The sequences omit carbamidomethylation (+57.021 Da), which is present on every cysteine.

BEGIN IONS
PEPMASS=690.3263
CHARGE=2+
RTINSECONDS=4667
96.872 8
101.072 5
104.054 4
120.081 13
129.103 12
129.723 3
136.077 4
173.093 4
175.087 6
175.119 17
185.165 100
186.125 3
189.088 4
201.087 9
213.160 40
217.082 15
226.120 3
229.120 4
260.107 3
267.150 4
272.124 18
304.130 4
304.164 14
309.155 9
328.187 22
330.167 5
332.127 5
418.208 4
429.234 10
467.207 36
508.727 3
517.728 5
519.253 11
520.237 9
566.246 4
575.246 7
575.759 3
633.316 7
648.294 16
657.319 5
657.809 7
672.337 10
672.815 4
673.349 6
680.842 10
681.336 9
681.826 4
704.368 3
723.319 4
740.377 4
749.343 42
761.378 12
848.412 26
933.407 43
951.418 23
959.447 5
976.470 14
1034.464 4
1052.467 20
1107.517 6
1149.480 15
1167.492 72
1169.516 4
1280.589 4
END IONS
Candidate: VIDTW[+15.9949]TETNER
Conf.: fairly high, 90%
Modified residues: oxidation on W5
Formula: C58H90N16O23
Theoretical neutral mass: 1378.6365 Da
Mass error: +1.1 ppm
Explained intensity: 66%
Bonds covered: 9 of 10
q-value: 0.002
Observed mass: 1378.638 Da
Fragment annotation: 175.119 is y1 | 304.164 is y2 | 418.208 is y3 | 519.253 is y4 | 648.294 is y5 | 749.343 is y6 | 951.418 is y7 | 1052.467 is y8 | 1167.492 is y9 | 213.160 is b2 | 328.187 is b3 | 429.234 is b4 | 933.407 is y7-H2O | 467.207 is y7-H2O++ | 1034.464 is y8-H2O | 517.728 is y8-H2O++ | 1149.480 is y9-H2O | 575.246 is y9-H2O++ | 185.165 is a2 | 189.088 is int DT-CO | 217.082 is int DT | 229.120 is int ID | 304.130 is int TW[+15.9949] | 330.167 is int IDT

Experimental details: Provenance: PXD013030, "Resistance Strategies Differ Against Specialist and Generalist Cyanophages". Conditions of this sample: organism: Synechococcus; treatment: cyanophage infection. The peptides come from proteins digested with trypsin. The mass spectrometer used was Q Exactive, with HCD as the fragmentation method.